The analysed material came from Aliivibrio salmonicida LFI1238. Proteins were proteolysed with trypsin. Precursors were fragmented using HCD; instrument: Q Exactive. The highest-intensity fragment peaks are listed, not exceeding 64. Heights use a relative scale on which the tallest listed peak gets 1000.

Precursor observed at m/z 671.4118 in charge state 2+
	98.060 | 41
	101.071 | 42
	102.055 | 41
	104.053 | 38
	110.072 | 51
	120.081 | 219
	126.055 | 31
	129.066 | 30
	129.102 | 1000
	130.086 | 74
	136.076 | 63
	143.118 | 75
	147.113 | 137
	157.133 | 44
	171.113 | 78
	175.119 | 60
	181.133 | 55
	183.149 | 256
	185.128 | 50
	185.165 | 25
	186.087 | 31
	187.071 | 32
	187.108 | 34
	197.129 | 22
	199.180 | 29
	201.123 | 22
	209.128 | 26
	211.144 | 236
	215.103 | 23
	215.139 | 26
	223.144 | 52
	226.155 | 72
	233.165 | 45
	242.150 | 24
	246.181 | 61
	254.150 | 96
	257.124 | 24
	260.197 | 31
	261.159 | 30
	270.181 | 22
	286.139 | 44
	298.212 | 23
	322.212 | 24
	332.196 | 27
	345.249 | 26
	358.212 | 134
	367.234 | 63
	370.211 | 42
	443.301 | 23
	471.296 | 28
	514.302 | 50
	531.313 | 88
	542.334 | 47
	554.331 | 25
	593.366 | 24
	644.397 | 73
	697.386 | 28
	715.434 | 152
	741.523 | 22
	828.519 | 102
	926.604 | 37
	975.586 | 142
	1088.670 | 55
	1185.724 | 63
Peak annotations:
147.113 y1 +K
246.181 y2 +V
345.249 y3 +V
531.313 y5 +GE
644.397 y6 +I
715.434 y7 +A
828.519 y8 +I
975.586 y9 +F
1088.670 y10 +L
1185.724 y11 +P
593.366 y11^2
254.150 b2 +(cam)-VP
367.234 b3 +L
514.302 b4 +F
130.086 y1-17
129.102 a1
226.155 a2
143.118 internal-IG-28
157.133 internal-IA-28
171.113 internal-IG
183.149 internal-PL-28
185.128 internal-IA
187.071 internal-GE
211.144 internal-PL
233.165 internal-LF-28
242.150 internal-AIG
261.159 internal-LF
286.139 internal-GEV
298.212 internal-IAI
332.196 internal-FIA
358.212 internal-PLF
471.296 internal-PLFI
542.334 internal-PLFIA
102.055 immonium E
120.081 immonium F
Proposed sequence: (cam)-VPLFIAIGEVVK, probability 90%
Calculated monoisotopic mass: 1340.8068 Da | Protein match: Elongation factor P (efp, B6EMS2) | Protein's organism: Aliivibrio salmonicida | Neutral mass: 1340.809 Da